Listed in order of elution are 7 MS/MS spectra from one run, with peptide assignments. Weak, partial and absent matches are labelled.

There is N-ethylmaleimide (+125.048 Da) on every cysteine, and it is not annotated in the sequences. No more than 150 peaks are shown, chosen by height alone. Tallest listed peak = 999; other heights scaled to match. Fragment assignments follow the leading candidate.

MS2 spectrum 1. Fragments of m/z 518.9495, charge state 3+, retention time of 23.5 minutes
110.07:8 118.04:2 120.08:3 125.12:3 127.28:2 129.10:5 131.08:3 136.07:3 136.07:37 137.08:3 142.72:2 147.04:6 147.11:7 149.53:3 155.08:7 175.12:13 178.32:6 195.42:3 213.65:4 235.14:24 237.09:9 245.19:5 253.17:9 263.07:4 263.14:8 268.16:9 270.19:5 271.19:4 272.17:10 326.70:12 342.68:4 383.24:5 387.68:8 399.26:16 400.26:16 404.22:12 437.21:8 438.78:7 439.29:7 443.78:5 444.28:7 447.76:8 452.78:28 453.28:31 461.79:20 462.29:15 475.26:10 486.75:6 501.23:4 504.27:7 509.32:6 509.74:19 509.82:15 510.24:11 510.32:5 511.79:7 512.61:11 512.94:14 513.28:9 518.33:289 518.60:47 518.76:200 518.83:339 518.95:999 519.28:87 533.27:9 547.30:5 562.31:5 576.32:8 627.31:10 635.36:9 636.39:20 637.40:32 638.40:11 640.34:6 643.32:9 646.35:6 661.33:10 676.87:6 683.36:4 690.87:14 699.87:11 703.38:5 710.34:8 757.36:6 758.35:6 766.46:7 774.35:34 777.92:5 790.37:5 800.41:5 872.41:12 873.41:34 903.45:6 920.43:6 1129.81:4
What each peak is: 175.12: y1 | 404.22: y4 | 533.27: y5 | 661.33: y6 | 790.37: y7 | 903.45: y8 | 643.32: y11(2+) | 270.19: b2 | 213.65: b3(2+) | 326.70: b5(2+) | 383.24: b6(2+) | 447.76: b7(2+) | 511.79: b8(2+) | 576.32: b9(2+) | 690.87: b12(2+) | 253.17: b2-NH3 | 635.36: b5-NH3 | 646.35: b11-H2O(2+) | 512.94: prec-H2O(3+) | 518.95: prec(3+) | 777.92: prec(2+) | 513.28: prec-H2O(3+) isotope | 519.28: prec(3+) isotope
Rank 1: LRRPELEQEGTAR, 99%
Calculated mass: 1553.8274 Da; Order not shown by the fragments: L1-R2, P4-E5, G10-A12

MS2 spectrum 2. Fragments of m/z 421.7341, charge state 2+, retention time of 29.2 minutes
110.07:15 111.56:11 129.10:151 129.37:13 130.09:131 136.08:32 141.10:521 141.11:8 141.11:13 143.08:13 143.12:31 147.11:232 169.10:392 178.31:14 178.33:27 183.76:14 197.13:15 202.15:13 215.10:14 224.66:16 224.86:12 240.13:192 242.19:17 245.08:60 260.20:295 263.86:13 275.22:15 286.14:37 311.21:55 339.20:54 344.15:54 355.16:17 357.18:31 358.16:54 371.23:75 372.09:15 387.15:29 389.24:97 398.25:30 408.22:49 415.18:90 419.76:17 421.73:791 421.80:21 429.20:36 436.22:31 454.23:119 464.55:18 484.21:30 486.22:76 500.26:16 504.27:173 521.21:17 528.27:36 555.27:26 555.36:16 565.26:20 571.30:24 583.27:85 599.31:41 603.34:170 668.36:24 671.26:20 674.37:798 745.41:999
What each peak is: 147.11: y1 | 260.20: y2 | 389.24: y3 | 504.27: y4 | 603.34: y5 | 674.37: y6 | 745.41: y7 | 169.10: b2 | 240.13: b3 | 339.20: b4 | 454.23: b5 | 583.27: b6 | 129.10: y1-H2O | 130.09: y1-NH3 | 242.19: y2-H2O | 371.23: y3-H2O | 436.22: b5-H2O | 565.26: b6-H2O | 141.10: a2 | 311.21: a4 | 555.27: a6 | 421.73: prec(2+) | 143.08: internal AA | 215.10: internal VD | 245.08: internal DE | 286.14: internal AVD | 344.15: internal VDE | 357.18: internal AAVD | 358.16: internal DEL | 415.18: internal AVDE
Rank 1: PAAVDELK, 99%
Calculated mass: 841.4545 Da; Order not shown by the fragments: none

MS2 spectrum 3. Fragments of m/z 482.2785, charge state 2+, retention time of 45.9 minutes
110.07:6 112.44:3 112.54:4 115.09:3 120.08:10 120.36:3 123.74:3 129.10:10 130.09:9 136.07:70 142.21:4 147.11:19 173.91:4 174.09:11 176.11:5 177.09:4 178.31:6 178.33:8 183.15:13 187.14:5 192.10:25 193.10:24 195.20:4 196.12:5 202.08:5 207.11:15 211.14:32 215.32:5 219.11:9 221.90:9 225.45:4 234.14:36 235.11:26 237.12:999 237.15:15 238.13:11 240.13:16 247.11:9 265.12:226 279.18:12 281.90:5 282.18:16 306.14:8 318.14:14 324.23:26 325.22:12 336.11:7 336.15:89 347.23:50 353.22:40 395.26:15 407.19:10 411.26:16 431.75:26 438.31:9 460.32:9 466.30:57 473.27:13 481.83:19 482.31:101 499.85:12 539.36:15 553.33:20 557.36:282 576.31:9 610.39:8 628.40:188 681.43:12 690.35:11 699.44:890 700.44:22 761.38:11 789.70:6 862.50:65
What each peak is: 147.11: y1 | 234.14: y2 | 347.23: y3 | 460.32: y4 | 557.36: y5 | 279.18: y5(2+) | 628.40: y6 | 699.44: y7 | 862.50: y8 | 431.75: y8(2+) | 265.12: b2 | 336.15: b3 | 407.19: b4 | 129.10: y1-H2O | 130.09: y1-NH3 | 539.36: y5-H2O | 610.39: y6-H2O | 681.43: y7-H2O | 247.11: b2-H2O | 318.14: b3-H2O | 237.12: a2 | 473.27: prec-H2O(2+) | 183.15: internal PL-CO | 207.11: internal YA-CO | 211.14: internal PL | 235.11: internal YA | 240.13: internal AAP | 282.18: internal APL | 306.14: internal YAA | 324.23: internal PLL | 353.22: internal AAPL | 395.26: internal APLL | 411.26: internal PLLS | 136.07: immonium Y | 238.13: a2 isotope | 700.44: y7 isotope
Rank 1: TYAAPLLSK, 99%
Calculated mass: 962.5437 Da; Protein: eIF-2-alpha kinase activator GCN1 (FGENESH: predicted gene_2.539, A0A0K3C738); Order not shown by the fragments: none

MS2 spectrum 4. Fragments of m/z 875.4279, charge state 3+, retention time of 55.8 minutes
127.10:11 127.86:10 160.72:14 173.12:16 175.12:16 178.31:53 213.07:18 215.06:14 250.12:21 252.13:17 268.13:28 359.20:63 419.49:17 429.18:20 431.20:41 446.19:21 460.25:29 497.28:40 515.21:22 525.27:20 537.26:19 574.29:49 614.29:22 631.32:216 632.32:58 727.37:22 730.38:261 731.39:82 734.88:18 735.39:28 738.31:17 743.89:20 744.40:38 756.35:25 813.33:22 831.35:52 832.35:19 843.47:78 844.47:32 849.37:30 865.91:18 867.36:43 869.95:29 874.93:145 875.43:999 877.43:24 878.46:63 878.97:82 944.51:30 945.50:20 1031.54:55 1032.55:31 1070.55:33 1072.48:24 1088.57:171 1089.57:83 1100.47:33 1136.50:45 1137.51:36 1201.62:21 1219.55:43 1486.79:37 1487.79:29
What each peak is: 175.12: y1 | 359.20: y3 | 460.25: y4 | 574.29: y5 | 631.32: y6 | 730.38: y7 | 843.47: y8 | 944.51: y9 | 1031.54: y10 | 1088.57: y11 | 1486.79: y15 | 743.89: y15(2+) | 878.46: y18(2+) | 867.36: b9 | 1136.50: b12 | 614.29: y6-NH3 | 1070.55: y11-H2O | 734.88: y15-H2O(2+) | 735.39: y15-NH3(2+) | 869.95: y18-NH3(2+) | 446.19: b5-H2O | 849.37: b9-H2O | 632.32: y6 isotope | 731.39: y7 isotope | 844.47: y8 isotope | 878.97: y18(2+) isotope | 1032.55: y10 isotope | 1089.57: y11 isotope | 1137.51: b12 isotope | 1487.79: y15 isotope
Rank 1: SSTSTSTSQPTAPTSIGSTLVGNTPSR as its M+2 isotope, 80%; alternatively SSTSTSTSQ(deam)PTAPTSIGSTLVGNTPSR as its M+1 isotope, 10%
A deamidated peptide is hard to tell from a heavier isotope of the unmodified one.
Protein: BY PROTMAP: gi|342320997|gb|EGU12935.1| Rnp24p [Rhodotorula glutinis ATCC 204091] (FGENESH: predicted gene_5.437, A0A0K3CIH6)

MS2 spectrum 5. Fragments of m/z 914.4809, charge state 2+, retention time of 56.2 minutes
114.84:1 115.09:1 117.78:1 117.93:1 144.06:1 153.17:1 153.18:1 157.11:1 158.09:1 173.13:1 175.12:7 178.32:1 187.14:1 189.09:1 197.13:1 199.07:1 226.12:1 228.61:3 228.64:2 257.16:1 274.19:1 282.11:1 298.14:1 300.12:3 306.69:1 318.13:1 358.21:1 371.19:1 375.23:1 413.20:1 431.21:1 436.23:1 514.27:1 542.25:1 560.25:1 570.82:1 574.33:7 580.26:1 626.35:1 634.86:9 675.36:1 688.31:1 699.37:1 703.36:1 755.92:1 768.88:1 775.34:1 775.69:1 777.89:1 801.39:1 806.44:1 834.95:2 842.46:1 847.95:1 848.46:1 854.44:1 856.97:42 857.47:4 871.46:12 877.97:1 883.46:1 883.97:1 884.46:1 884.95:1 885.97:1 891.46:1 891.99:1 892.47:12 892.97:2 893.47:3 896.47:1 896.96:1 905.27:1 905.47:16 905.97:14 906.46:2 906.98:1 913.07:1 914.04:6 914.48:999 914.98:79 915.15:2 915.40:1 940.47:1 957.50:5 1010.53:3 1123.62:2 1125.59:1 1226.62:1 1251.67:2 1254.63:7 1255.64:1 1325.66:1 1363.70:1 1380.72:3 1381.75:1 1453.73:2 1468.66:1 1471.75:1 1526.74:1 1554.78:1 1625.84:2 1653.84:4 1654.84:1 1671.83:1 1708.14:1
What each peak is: 175.12: y1 | 274.19: y2 | 375.23: y3 | 574.33: y5 | 871.46: y8 | 436.23: y8(2+) | 570.82: y10(2+) | 634.86: y11(2+) | 699.37: y12(2+) | 755.92: y13(2+) | 806.44: y14(2+) | 856.97: y15(2+) | 318.13: b3 | 431.21: b4 | 560.25: b5 | 688.31: b6 | 801.39: b7 | 957.50: b8 | 1125.59: b10 | 1254.63: b11 | 1325.66: b12 | 1453.73: b13 | 1554.78: b14 | 777.89: b14(2+) | 1653.84: b15 | 157.11: y1-H2O | 158.09: y1-NH3 | 257.16: y2-NH3 | 358.21: y3-NH3 | 854.44: y8-NH3 | 1010.53: y9-NH3 | 1123.62: y10-NH3 | 1251.67: y11-NH3 | 626.35: y11-NH3(2+) | 1380.72: y12-NH3 | 847.95: y15-H2O(2+) | 199.07: b2-H2O | 300.12: b3-H2O | 413.20: b4-H2O | 542.25: b5-H2O | 940.47: b8-NH3 | 768.88: b14-H2O(2+) | 189.09: a2 | 1625.84: a15 | 905.47: prec-H2O(2+) | 914.48: prec(2+) | 298.14: internal PAE | 371.19: internal LEQ | 848.46: y15-H2O(2+) isotope | 857.47: y15(2+) isotope | 914.98: prec(2+) isotope | 1255.64: b11 isotope | 1654.84: b15 isotope
Rank 1: DTTLEQLRPAEAQTVR, 99%
Calculated mass: 1826.9486 Da; Order not shown by the fragments: P9-A10

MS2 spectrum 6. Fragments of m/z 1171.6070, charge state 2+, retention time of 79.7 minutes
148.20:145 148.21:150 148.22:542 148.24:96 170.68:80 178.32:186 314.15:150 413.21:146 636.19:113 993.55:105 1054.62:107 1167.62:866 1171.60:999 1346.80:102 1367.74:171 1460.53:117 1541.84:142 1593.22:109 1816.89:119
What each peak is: 1167.62: y11 | 1367.74: y13 | 1816.89: y18 | 314.15: b3 | 413.21: b4 | 1171.60: prec(2+)
Rank 1: ANQVLSSTSSSLPSLSSTFSTLK, 60%; alternatively something unlisted, 40%

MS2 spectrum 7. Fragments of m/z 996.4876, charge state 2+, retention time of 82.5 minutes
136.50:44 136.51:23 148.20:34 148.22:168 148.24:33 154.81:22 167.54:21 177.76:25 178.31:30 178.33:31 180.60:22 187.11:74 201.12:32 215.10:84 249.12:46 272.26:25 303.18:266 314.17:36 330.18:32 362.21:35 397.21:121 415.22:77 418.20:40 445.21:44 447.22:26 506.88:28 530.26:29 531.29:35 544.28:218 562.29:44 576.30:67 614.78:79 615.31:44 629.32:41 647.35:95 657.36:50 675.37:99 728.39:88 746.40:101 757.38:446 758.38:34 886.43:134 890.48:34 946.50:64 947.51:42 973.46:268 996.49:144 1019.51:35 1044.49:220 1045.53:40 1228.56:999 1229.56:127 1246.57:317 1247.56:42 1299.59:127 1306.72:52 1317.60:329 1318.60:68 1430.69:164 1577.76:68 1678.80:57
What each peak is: 303.18: y2 | 418.20: y3 | 531.29: y4 | 757.38: y6 | 886.43: y7 | 973.46: y8 | 1044.49: y9 | 1246.57: y10 | 1317.60: y11 | 1430.69: y12 | 1577.76: y13 | 1678.80: y14 | 215.10: b2 | 314.17: b3 | 415.22: b4 | 562.29: b5 | 675.37: b6 | 746.40: b7 | 1019.51: b9 | 1228.56: y10-H2O | 614.78: y10-H2O(2+) | 1299.59: y11-H2O | 397.21: b4-H2O | 544.28: b5-H2O | 657.36: b6-H2O | 728.39: b7-H2O | 187.11: a2 | 996.49: prec(2+) | 201.12: internal VT | 249.12: internal TF | 362.21: internal TFL | 1229.56: y10-H2O isotope | 1247.56: y10 isotope | 1318.60: y11 isotope
Rank 1: DVVTFLAW(ox)ASEPELDQR, 90%
Calculated mass: 1990.9636 Da; Order not shown by the fragments: D1-V2, P12-E13, Q16-R17

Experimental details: Species in the dataset: Yarrowia lipolytica and Rhodotorula toruloides. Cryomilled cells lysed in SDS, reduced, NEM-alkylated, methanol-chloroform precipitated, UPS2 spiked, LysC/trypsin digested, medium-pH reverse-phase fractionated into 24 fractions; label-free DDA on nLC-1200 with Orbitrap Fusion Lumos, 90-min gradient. Sample conditions: strain: IFO0880; material: cells; method: label-free data-dependent acquisition, Orbitrap Fusion Lumos. The protease here was trypsin. Peptide fragmentation: HCD.